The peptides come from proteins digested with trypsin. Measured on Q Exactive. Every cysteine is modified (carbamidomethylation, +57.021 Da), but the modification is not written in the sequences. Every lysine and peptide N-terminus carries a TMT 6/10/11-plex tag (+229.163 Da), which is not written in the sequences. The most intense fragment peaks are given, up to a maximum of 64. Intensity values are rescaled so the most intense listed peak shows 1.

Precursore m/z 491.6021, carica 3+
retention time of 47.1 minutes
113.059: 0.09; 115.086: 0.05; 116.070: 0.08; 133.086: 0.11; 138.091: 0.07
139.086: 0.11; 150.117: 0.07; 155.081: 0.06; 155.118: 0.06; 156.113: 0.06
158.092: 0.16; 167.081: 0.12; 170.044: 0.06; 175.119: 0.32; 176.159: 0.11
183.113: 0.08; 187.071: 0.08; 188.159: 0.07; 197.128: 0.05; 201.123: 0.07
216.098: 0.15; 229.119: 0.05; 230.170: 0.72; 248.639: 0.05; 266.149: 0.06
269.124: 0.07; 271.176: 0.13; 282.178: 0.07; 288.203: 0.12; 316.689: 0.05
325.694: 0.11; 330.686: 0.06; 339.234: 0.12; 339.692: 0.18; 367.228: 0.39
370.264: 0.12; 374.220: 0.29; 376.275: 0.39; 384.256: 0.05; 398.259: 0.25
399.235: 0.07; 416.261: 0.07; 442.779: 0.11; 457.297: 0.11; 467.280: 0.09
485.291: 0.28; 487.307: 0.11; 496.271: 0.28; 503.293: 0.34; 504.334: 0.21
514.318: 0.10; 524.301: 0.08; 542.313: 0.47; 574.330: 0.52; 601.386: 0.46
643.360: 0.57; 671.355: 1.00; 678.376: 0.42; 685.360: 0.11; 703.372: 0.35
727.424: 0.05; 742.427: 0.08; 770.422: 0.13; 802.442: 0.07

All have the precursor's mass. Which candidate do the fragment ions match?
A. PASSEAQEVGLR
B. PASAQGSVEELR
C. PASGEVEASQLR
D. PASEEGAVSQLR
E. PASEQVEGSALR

C; PASGEVEASQLR. The b and y ions that match come to 4 for A, 4 for B, 12 for C, 6 for D and 5 for E.

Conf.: confident
What each peak is:
mz,ion
175.12,y_1 +R
288.20,y_2 +L
416.26,y_3 +Q
503.29,y_4 +S
574.33,y_5 +A
703.37,y_6 +E
802.44,y_7 +V
398.26,b_2 +PA
485.29,b_3 +S
542.31,b_4 +G
671.36,b_5 +E
770.42,b_6 +V
158.09,y_1-NH3
271.18,y_2-NH3
399.24,y_3-NH3
685.36,y_6-H2O
467.28,b_3-H2O
524.30,b_4-H2O
370.26,a_2
457.30,a_3
514.32,a_4
643.36,a_5
742.43,a_6
187.07,internal GE
201.12,internal EV-CO
216.10,internal SQ
229.12,internal EV
230.17,whole tag